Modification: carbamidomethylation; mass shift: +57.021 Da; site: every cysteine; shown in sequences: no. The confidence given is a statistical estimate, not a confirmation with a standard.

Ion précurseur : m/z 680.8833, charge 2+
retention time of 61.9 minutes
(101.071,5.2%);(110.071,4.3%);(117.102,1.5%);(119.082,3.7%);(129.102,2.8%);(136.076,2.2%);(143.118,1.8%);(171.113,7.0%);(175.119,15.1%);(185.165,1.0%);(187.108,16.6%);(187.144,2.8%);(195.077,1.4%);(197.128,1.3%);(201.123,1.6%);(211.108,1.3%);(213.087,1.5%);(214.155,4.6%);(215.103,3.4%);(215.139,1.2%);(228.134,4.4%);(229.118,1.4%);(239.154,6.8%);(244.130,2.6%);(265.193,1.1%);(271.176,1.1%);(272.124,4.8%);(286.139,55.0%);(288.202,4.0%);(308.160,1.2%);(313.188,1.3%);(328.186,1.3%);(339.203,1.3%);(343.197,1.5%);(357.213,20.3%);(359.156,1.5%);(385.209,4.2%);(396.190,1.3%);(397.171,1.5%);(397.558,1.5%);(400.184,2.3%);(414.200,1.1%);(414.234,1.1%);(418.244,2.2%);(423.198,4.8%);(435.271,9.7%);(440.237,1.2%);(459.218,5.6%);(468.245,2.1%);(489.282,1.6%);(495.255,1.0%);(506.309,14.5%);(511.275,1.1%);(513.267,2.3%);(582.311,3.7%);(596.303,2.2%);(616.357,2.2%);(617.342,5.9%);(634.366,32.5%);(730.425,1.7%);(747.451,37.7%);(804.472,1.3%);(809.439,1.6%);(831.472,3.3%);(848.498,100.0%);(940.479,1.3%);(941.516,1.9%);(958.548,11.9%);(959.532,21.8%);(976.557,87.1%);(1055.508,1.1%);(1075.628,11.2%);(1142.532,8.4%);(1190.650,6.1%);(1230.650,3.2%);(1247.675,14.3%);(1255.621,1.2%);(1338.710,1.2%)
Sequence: LGDVQTLQAFIR [almost certain, 99%]
Monoisotopic mass: 1359.7510 Da; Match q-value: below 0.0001; Protein match: Spectrin alpha chain (A0A5K4F8H0); Order not shown by the fragments: none
Ions assigned: y7 (848.498), y8 (976.557), b3 (286.139), y6 (747.451), y5 (634.366), y8-NH3 (959.532), a4 (357.213), int. DV-CO (187.108), y1 (175.119), y4 (506.309), y11 (1247.675), y8-H2O (958.548), y9 (1075.628), y3 (435.271), b2 (171.113), y10 (1190.650), y5-NH3 (617.342), immonium Q (101.071), int. GDV (272.124), int. VQ (228.134), b4 (385.209), y2 (288.202), int. DV (215.103), y7-NH3 (831.472), y11-NH3 (1230.650), int. TL-CO (187.144), int. GDVQ (400.184), b5 (513.267), y3-NH3 (418.244), b6-H2O (596.303), a2 (143.118), y6-NH3 (730.425), y4-NH3 (489.282), int. QTL (343.197), int. TL-H2O (197.128), int. LQA (313.188), int. TL (215.139), y2-NH3 (271.176), int. TLQA (414.234), b5-H2O (495.255)

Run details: Sample species: Schistosoma mansoni. The sample: material: esophageal fragment; time: adult, 45 days after mouse infection. Cleaved with trypsin.